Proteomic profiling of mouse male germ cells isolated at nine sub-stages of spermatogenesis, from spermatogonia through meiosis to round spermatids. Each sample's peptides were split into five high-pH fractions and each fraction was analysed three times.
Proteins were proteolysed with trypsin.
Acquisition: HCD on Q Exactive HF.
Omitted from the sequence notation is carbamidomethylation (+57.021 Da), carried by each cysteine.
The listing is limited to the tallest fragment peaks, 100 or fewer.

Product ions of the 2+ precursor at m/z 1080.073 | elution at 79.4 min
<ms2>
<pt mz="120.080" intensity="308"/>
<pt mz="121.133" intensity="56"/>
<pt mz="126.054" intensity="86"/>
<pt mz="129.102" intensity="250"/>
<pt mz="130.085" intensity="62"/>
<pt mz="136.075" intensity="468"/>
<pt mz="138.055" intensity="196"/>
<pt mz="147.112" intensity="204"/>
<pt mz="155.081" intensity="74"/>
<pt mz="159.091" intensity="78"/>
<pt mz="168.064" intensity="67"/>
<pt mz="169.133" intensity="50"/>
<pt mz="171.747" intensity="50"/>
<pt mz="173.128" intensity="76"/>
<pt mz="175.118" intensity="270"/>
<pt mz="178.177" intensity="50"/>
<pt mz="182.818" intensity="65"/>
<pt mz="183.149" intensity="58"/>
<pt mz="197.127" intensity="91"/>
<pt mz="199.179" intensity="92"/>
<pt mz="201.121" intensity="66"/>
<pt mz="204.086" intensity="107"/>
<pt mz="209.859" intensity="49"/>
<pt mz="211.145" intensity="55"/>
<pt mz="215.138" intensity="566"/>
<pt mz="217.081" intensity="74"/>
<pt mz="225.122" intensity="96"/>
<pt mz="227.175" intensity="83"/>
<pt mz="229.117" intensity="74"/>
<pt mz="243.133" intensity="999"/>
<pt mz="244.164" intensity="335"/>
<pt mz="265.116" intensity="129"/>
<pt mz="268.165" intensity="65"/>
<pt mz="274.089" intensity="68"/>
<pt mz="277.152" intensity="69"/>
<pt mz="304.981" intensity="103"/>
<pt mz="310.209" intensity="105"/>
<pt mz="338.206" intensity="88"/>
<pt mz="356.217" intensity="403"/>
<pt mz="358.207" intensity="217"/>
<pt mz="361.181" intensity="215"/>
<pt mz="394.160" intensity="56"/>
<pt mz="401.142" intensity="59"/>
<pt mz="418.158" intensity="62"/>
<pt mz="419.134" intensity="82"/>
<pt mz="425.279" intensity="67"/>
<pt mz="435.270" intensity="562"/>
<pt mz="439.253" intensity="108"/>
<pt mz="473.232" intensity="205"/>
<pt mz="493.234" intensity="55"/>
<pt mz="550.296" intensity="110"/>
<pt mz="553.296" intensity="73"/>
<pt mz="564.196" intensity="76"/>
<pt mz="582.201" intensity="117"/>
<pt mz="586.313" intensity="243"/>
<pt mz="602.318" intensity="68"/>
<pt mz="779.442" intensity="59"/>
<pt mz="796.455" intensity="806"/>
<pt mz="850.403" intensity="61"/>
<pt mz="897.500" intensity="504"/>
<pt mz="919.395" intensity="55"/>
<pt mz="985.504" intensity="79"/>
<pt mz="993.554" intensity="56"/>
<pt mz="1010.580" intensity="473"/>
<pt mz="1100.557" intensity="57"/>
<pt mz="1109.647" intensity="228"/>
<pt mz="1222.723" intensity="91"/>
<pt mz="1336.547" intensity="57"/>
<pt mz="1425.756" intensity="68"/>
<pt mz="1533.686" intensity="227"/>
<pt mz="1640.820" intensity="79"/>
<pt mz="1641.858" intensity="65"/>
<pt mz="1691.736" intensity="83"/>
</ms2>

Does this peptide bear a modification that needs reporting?
No, there is none to report.

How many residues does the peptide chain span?
The peptide has 19 residues.

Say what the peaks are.
147.112 [y1] | 244.164 [y2] | 358.207 [y3] | 473.232 [y4] | 586.313 [y5] | 796.455 [y7] | 897.500 [y8] | 1010.580 [y9] | 1109.647 [y10] | 1222.723 [y11] | 243.133 [b2] | 356.217 [b3] | 129.102 [y1-18] | 130.085 [y1-17] | 993.554 [y9-17] | 225.122 [b2-18] | 338.206 [b3-18] | 602.318 [b5-18] | 919.395 [b8-18] | 215.138 [a2] | 199.179 [int. LI-28] | 201.121 [int. DL-28] | 217.081 [int. TD] | 227.175 [int. LI] | 229.117 [int. DL] | 265.116 [int. YT] | 277.152 [int. IY] | 439.253 [int. PIID] | 553.296 [int. PIIDN] | 136.075 [immonium Y]

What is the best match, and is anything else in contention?
ELIYTDSDLVITPIIDNPK (prob. 0.99)

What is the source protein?
Serine/threonine-protein kinase ULK4 (Ulk4, Q3V129), residues 411 to 429.